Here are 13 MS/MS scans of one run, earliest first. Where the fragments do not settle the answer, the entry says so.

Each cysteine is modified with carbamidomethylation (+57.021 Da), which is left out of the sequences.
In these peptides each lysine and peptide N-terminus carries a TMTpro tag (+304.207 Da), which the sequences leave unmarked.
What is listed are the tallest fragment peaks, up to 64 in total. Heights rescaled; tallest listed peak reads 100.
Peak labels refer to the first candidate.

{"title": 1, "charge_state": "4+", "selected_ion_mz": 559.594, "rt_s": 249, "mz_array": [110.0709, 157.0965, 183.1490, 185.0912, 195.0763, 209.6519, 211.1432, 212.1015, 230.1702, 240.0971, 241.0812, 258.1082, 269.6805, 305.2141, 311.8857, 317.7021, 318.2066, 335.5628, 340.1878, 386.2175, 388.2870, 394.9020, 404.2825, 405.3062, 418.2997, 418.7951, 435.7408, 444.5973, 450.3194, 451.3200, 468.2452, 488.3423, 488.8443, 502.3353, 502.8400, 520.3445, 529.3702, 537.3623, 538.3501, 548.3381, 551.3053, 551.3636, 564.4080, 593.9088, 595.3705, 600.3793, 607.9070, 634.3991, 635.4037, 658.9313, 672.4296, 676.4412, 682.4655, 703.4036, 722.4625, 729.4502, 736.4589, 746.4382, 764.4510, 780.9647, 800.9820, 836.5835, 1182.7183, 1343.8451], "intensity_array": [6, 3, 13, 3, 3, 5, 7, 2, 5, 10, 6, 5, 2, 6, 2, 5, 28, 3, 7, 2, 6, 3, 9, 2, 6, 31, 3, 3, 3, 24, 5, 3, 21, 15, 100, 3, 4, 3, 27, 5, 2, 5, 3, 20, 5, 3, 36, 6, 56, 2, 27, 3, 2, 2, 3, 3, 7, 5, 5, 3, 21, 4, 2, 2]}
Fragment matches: internal-PS-CO 157.10; internal-PI-CO 183.15; internal-PS 185.09; internal-PI 211.14; internal-EQ-H2O 240.10; internal-EQ 258.11; y(2)++ 269.68; whole tag 305.21; y(3)++ 318.21; internal-PIE 340.19; b(1) 404.28; b(2)++ 418.80; y(1) 451.32; internal-PIEQ 468.25; b(4)++ 502.84; y(2)-H2O 520.34; y(2) 538.35; b(5)++ 551.36; b(6)++ 607.91; y(3) 635.40; b(7)++ 672.43; b(8)++ 736.46; y(4)-H2O 746.44; y(4) 764.45; b(9)++ 800.98; b(2) 836.58; b(7) 1343.85
Suggested sequence: VKPAPIEQEPSK - confident

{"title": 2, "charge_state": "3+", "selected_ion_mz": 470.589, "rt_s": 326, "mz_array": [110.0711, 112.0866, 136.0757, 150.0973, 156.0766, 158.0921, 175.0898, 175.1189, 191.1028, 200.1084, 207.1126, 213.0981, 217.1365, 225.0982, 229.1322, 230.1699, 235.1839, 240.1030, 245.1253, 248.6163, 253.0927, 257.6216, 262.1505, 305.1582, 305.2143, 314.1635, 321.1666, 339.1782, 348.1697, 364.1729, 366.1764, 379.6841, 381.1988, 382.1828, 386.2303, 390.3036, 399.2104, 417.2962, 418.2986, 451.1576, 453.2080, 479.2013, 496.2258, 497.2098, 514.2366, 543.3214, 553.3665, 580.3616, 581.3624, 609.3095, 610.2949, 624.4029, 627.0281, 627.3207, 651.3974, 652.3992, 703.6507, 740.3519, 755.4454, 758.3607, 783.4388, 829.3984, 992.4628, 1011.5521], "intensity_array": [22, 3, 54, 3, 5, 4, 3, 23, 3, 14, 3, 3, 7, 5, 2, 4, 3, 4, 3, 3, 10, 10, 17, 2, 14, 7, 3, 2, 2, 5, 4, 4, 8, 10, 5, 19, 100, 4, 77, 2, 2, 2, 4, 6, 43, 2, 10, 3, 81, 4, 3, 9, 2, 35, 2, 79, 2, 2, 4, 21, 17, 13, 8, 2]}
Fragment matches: immonium H 110.07; immonium R-NH3 112.09; immonium Y 136.08; y(1)-NH3 158.09; y(1) 175.12; y(3)-H2O++ 191.10; y(3)++ 200.11; internal-HS 225.10; y(2)-NH3 245.13; y(4)-H2O++ 248.62; internal-DH 253.09; y(4)++ 257.62; y(2) 262.15; y(5)-H2O++ 305.16; whole tag 305.21; y(5)++ 314.16; internal-LDH 366.18; y(6)++ 379.68; y(3)-H2O 381.20; y(3)-NH3 382.18; a(1) 390.30; y(3) 399.21; b(1) 418.30; internal-LDHS 453.21; y(4)-H2O 496.23; y(4)-NH3 497.21; y(4) 514.24; a(2) 553.37; b(2) 581.36; y(5)-H2O 609.31; y(5)-NH3 610.29; a(3) 624.40; y(5) 627.32; b(3) 652.40; y(6)-H2O 740.35; a(4) 755.45; y(6) 758.36; b(4) 783.44; y(7) 829.40; y(8) 992.46; b(6) 1011.55
Suggested sequence: LYAMLDHSR - confident

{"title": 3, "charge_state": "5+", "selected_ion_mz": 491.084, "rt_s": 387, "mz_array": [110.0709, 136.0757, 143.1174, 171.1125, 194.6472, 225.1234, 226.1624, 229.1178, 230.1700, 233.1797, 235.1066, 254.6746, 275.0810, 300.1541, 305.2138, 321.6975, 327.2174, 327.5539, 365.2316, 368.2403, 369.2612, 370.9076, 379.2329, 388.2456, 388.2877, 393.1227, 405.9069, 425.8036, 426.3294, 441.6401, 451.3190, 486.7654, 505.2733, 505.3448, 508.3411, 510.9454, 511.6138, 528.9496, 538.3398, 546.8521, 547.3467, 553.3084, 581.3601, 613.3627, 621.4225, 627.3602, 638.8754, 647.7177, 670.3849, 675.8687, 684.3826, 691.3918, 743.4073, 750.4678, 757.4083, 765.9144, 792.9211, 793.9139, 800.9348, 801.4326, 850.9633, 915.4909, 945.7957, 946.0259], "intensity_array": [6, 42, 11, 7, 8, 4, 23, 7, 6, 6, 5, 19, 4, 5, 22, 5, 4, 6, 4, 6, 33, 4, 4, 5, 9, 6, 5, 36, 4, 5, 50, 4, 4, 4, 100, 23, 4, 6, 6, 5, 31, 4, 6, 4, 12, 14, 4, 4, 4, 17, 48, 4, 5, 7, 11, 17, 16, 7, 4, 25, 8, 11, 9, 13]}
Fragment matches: immonium Y 136.08; internal-AV-CO 143.12; internal-AV 171.11; y(1)++ 226.16; internal-VE 229.12; internal-YA 235.11; y(2)++ 254.67; internal-NC 275.08; internal-AVE 300.15; whole tag 305.21; b(1)++ 369.26; b(2)++ 425.80; y(1) 451.32; y(2) 508.34; b(4)-H2O++ 538.34; b(4)++ 547.35; y(3) 621.42; b(5)++ 627.36; b(6)-NH3++ 675.87; b(6)++ 684.38; y(4) 750.47; b(7)-NH3++ 757.41; b(7)++ 765.91; b(8)-NH3++ 792.92; b(8)++ 801.43; b(9)++ 850.96; b(10)++ 915.49
Suggested sequence: KLENCNYAVELGK at M+1 - likely; or KIENCNYAVELGK at M+1 - unlikely
I/L variants: identical fragment masses.

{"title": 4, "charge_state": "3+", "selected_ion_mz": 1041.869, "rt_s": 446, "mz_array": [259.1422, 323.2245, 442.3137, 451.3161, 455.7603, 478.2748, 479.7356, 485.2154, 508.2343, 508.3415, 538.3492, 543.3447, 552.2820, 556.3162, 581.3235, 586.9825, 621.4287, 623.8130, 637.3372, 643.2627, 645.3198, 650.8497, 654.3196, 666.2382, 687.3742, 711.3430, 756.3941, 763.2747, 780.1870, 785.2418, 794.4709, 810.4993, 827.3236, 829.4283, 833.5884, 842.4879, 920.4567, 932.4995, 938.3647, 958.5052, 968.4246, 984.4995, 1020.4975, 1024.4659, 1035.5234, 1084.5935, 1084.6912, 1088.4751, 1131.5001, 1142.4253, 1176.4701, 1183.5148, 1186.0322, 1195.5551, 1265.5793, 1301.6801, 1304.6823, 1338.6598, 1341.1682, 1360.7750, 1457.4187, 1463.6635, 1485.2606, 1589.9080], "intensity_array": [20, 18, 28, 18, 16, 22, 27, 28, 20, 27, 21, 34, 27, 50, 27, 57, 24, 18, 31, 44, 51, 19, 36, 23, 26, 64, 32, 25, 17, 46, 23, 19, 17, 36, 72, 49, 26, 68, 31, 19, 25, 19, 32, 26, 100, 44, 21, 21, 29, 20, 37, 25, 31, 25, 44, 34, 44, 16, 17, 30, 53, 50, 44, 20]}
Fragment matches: y(1) 451.32; y(2) 508.34; b(2) 556.32; y(3) 621.43; b(8)-H2O++ 645.32; b(8)++ 654.32; b(9)++ 711.34; b(4) 756.39; y(5) 833.59; b(6) 1020.50; precursor-H2O+++ 1035.52; y(7) 1084.69; b(15)++ 1088.48; b(17)-H2O++ 1186.03; y(20)++ 1341.17
Suggested sequence: HNEAYTWTNPTCCVHNVIIGK at M+1 - confident

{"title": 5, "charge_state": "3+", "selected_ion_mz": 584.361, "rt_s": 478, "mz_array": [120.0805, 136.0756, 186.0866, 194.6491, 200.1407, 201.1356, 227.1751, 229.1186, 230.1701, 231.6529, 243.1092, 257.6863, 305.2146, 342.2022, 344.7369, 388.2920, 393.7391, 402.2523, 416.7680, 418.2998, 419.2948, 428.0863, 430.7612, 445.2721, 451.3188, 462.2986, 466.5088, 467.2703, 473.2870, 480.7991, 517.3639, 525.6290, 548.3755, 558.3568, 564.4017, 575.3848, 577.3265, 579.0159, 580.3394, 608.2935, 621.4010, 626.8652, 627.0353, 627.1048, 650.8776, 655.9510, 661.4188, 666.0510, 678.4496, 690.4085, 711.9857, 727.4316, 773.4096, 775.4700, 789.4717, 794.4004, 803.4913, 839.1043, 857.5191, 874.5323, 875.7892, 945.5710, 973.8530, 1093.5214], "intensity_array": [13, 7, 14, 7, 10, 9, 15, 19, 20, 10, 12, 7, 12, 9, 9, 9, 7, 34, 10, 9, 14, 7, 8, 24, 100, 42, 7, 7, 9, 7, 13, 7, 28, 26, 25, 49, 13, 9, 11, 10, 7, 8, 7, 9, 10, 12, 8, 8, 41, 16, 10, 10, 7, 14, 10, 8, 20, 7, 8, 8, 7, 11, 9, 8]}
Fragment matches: internal-AN 186.09; internal-IL 227.18; internal-LD 229.12; b(1)++ 231.65; internal-GAN 243.11; whole tag 305.21; internal-ILD 342.20; b(3)++ 344.74; b(4)-NH3++ 393.74; b(4)++ 402.25; y(6)-NH3++ 430.76; y(1) 451.32; b(1) 462.30; b(6)++ 473.29; b(2)-NH3 558.36; y(2) 564.40; b(2) 575.38; y(9)-NH3++ 580.34; b(10)++ 650.88; y(3)-NH3 661.42; y(3) 678.45; y(5)-NH3 789.47; b(4) 803.49; b(5) 874.53; b(6) 945.57
Suggested sequence: R(cit)ILDAAGANLK - probable

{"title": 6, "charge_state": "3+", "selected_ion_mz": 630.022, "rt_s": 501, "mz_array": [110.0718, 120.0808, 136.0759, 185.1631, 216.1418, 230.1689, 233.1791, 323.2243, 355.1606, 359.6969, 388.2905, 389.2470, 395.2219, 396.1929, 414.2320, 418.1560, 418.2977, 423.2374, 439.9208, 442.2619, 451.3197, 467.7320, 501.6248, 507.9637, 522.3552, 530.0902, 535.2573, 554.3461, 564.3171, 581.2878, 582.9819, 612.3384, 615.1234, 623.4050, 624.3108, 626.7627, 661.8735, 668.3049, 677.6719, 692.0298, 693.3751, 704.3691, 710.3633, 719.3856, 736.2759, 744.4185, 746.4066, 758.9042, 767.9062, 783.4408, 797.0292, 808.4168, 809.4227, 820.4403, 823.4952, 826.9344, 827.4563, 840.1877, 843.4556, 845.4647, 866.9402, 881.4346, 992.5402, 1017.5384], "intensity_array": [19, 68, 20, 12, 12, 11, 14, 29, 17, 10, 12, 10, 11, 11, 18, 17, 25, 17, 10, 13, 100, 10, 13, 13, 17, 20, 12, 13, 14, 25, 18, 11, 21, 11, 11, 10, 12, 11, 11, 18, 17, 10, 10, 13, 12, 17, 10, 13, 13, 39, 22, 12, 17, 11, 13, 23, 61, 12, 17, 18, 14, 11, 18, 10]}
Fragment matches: immonium F 120.08; y(1) 451.32; y(2) 522.36; y(7)-NH3++ 564.32; y(3) 623.41; b(5) 744.42; y(4) 783.44; b(6)-H2O 827.46; b(6) 845.46; b(7) 992.54
Suggested sequence: PGADVTFICTAK - confident

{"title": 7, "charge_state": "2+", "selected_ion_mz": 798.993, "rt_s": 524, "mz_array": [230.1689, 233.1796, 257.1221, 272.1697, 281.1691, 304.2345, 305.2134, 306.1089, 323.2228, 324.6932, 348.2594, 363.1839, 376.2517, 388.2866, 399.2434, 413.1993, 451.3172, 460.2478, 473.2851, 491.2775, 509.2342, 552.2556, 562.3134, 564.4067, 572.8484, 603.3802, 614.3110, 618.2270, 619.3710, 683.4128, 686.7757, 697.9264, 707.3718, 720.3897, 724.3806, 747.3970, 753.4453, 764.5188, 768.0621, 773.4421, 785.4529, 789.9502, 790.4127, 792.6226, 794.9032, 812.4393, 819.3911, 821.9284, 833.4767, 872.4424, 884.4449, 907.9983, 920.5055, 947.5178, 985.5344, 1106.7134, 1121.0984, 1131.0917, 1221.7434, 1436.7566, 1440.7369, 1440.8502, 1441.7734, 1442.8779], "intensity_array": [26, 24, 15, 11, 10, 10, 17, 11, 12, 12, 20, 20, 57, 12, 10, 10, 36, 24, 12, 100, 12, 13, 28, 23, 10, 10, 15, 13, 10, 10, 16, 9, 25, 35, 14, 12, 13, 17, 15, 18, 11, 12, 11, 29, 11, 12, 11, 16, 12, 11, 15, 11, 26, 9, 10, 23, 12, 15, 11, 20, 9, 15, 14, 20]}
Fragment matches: whole tag 305.21; a(1) 348.26; b(1) 376.25; y(1) 451.32; b(2) 491.28; b(3) 562.31; y(2) 564.41; b(5) 720.39; y(4) 764.52; b(6) 833.48; b(7) 920.51; y(8) 1106.71; y(9) 1221.74
Suggested sequence: AN(deam)ATGISLIK - confident

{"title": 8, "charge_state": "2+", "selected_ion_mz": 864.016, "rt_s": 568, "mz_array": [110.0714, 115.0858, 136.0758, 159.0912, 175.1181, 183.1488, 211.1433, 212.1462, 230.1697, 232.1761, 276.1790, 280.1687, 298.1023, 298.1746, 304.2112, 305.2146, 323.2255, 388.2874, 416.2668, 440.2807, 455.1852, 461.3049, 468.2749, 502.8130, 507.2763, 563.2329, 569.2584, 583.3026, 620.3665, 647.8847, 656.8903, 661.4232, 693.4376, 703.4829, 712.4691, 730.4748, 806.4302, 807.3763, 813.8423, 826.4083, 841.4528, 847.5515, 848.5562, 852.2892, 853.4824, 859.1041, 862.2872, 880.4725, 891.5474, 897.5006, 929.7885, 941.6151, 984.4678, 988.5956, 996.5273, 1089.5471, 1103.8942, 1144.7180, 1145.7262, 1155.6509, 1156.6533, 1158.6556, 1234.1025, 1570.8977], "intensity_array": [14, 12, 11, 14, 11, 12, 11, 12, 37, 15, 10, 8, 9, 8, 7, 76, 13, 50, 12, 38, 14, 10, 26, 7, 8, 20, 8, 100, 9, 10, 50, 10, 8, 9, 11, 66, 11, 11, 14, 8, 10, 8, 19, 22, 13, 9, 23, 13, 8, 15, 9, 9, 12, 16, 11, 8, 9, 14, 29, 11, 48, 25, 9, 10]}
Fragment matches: immonium Y 136.08; internal-PSL 298.17; whole tag 305.21; a(1) 440.28; b(1) 468.27; b(2) 583.30; b(6)-H2O++ 647.88; b(6)++ 656.89; internal-PSLK 730.47; y(5) 847.55; b(5) 880.47; y(8) 1144.72
Suggested sequence: YDPSLKPLSV - possible

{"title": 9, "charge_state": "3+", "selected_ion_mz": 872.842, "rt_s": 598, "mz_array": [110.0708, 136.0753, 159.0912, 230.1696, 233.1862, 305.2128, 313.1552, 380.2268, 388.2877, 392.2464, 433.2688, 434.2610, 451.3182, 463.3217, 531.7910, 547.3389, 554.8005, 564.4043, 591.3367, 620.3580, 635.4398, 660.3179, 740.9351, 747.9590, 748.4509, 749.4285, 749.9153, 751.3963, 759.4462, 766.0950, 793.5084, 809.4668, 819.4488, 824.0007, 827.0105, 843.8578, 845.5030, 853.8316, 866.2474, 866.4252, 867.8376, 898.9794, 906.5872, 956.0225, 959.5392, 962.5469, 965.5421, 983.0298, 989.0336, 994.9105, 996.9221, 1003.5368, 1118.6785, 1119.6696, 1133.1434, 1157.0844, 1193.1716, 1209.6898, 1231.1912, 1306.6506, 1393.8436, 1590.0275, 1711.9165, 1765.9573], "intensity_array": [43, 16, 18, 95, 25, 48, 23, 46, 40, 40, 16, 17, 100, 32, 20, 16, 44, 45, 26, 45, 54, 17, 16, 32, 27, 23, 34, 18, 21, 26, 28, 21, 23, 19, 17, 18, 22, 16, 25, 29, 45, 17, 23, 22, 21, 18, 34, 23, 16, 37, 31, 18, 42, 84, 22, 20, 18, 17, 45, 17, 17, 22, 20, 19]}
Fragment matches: whole tag 305.21; b(1) 392.25; y(1) 451.32; a(2) 463.32; y(2) 564.40; b(3) 620.36; y(3) 635.44; internal-DVTK 748.45; b(8)++ 749.92; b(4) 751.40; y(5) 793.51; b(5) 866.43; y(6) 906.59; b(12)++ 956.02; b(13)-NH3++ 983.03; y(8) 1118.68
Suggested sequence: SVEMDVTKPDLSAALK - confident

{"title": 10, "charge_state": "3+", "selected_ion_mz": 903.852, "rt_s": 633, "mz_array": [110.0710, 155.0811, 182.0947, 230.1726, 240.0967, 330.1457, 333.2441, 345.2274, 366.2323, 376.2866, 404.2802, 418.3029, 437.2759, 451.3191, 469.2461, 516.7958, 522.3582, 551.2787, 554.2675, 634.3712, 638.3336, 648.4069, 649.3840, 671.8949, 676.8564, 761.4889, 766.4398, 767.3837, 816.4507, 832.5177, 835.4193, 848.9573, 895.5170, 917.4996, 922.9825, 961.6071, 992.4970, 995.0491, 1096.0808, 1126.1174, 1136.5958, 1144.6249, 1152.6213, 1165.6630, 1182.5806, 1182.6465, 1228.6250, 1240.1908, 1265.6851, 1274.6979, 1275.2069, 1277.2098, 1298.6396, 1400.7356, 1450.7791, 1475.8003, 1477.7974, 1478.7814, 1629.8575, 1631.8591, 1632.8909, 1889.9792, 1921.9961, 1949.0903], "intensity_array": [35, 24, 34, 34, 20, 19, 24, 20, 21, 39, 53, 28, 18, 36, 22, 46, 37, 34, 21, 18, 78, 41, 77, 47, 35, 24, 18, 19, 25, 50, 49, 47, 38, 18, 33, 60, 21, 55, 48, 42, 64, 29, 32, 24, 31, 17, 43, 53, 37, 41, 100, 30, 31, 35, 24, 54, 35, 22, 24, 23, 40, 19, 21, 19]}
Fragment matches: a(1) 376.29; b(1) 404.28; y(1) 451.32; y(2) 522.36; b(3) 648.41; b(4) 761.49; y(13)++ 816.45; b(6) 961.61; y(18)++ 1096.08; y(19)++ 1152.62
Suggested sequence: VIMIVTDGRPQDSVAEVAAK at M+2 - likely

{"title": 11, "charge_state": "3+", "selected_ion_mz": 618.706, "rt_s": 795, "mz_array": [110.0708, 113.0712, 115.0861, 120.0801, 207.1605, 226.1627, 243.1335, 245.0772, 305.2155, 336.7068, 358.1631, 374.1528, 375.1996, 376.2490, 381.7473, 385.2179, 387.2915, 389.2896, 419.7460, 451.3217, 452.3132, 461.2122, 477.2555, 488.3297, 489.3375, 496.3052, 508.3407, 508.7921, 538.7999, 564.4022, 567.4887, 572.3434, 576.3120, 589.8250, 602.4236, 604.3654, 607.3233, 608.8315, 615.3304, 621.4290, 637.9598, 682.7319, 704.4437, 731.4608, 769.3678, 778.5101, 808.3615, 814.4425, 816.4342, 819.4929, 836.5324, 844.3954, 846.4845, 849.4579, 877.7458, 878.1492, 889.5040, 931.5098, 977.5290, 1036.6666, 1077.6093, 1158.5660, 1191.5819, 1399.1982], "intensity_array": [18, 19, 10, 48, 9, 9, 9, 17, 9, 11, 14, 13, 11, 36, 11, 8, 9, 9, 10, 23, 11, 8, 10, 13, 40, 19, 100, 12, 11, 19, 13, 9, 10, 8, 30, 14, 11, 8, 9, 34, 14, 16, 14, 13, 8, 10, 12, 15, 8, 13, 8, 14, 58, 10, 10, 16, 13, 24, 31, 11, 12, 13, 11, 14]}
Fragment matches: y(1)++ 226.16; whole tag 305.22; internal-LED 358.16; b(1) 376.25; y(1) 451.32; b(2) 489.34; y(2) 508.34; b(3) 602.42; y(3) 621.43; b(4) 731.46; b(5) 846.48; b(6) 977.53
Suggested sequence: AILEDMVRLGK at M+1 - probable

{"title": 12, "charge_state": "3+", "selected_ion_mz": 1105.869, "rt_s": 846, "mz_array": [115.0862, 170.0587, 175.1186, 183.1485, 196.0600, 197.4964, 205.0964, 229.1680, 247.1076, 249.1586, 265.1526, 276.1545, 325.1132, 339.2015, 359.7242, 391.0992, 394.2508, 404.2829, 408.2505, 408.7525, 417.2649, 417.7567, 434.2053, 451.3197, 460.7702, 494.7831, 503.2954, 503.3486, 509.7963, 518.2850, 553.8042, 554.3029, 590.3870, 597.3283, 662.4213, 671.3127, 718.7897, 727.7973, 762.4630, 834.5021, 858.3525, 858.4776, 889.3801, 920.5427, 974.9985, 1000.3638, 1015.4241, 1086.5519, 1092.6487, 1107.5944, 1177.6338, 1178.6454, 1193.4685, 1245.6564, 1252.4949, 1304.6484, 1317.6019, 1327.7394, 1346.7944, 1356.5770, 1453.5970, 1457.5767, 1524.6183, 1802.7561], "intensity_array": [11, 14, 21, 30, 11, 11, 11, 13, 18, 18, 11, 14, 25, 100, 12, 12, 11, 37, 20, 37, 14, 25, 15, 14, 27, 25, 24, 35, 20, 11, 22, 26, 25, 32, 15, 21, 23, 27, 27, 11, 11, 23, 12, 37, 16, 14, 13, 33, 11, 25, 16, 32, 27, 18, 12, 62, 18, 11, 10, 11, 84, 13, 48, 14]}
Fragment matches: y(1) 175.12; internal-PLQ 339.20; b(1) 404.28; b(2) 503.35; b(3) 590.39; y(5) 671.31; y(12)-NH3++ 718.79; b(5) 762.46; y(7) 889.38; b(7) 920.54; b(10) 1177.63; y(10) 1193.47; y(12) 1453.60; y(13) 1524.62
Suggested sequence: VVSATASDAAPLQYLAPYSGCSMGEYFR - probable

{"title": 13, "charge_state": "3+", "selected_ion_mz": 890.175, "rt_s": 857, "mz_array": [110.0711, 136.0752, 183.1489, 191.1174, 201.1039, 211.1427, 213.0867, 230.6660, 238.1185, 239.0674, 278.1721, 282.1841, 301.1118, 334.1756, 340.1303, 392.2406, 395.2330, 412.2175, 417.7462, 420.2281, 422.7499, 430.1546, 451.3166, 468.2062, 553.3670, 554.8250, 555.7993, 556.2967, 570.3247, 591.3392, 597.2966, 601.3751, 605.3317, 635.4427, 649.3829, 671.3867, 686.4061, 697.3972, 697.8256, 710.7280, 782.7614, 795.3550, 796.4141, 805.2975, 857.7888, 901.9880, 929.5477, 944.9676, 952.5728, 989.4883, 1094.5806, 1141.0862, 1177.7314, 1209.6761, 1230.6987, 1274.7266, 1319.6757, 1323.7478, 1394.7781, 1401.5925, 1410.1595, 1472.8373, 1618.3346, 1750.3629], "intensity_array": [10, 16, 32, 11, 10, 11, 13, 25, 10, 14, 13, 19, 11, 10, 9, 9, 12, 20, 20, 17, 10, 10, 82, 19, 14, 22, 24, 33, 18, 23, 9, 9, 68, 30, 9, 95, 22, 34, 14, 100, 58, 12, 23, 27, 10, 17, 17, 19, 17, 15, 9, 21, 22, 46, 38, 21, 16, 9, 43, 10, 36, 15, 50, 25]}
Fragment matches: internal-LAP 282.18; internal-NDA 301.11; b(4)++ 417.75; internal-AEND 430.15; y(1) 451.32; b(6)++ 555.80; b(6)++ iso1 556.30; b(7)++ 605.33; y(3) 635.44; b(9)++ 697.40; b(7) 1209.68; y(9) 1274.73; b(10)-H2O 1472.84
Suggested sequence: REMIFEVLAPLAENDAIK at M+1 - possible

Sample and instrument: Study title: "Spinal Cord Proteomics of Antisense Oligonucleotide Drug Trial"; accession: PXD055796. Sample species: Homo sapiens. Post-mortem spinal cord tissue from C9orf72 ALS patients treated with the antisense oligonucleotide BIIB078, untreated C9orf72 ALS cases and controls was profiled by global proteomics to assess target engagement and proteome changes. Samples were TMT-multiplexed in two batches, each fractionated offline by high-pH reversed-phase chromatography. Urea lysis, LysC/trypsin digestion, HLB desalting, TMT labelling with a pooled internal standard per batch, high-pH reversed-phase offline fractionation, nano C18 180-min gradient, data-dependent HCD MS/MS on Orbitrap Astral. Conditions of this sample: run type: fraction series; material: spinal cord tissue; extract: high-pH reversed-phase peptide fraction; fraction: 06. Proteolysis was carried out with trypsin. Mass spectrometer: Orbitrap Astral. Fragmentation method: HCD.